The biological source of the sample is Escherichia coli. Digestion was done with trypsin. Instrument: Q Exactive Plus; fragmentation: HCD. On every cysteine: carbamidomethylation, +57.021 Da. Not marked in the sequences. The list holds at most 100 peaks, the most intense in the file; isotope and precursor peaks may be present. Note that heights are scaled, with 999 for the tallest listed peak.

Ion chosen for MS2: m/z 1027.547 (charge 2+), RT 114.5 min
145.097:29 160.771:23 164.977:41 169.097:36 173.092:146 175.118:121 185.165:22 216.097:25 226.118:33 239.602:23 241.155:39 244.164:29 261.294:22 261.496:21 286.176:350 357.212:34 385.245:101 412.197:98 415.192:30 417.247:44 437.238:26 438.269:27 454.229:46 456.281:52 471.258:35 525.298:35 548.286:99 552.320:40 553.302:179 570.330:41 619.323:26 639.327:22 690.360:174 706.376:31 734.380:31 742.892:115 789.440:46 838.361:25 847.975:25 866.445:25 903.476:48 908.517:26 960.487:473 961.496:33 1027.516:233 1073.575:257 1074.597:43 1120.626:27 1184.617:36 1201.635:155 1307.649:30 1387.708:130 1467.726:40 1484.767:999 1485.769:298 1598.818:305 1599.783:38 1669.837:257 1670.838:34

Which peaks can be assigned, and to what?
a(2) 145.097, b(2) 173.092, y(1) 175.118, b(3) 286.176, b(4) 385.245, internal-PWQ 412.197, y(3) 417.247, b(5)-H2O 438.269, b(5) 456.281, y(4) 548.286, b(6)-H2O 552.320, b(6)-NH3 553.302, b(6) 570.330, y(5) 619.323, y(6) 690.360, y(13)-NH3^2 734.380, y(13)^2 742.892, y(7) 789.440, y(8) 903.476, y(9) 960.487, y(9)+i 961.496, y(10) 1073.575, y(11)-NH3 1184.617, y(11) 1201.635, y(12) 1387.708, y(13)-NH3 1467.726, y(13) 1484.767, y(13)+i 1485.769, y(14) 1598.818, y(15) 1669.837, y(15)+i 1670.838

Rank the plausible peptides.
TALVANPWQLGNVAAMLER (0.99)

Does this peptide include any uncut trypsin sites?
None were missed.

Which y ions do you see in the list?
y1, y3, y4, y5, y6, y7, y8, y9, y10, y11, y12, y13, y14 and y15.

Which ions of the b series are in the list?
b2, b3, b4, b5 and b6.

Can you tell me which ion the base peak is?
At m/z 1484.767 the ion is y(13), which denotes the last 13 residues (PWQLGNVAAMLER), charge 1+.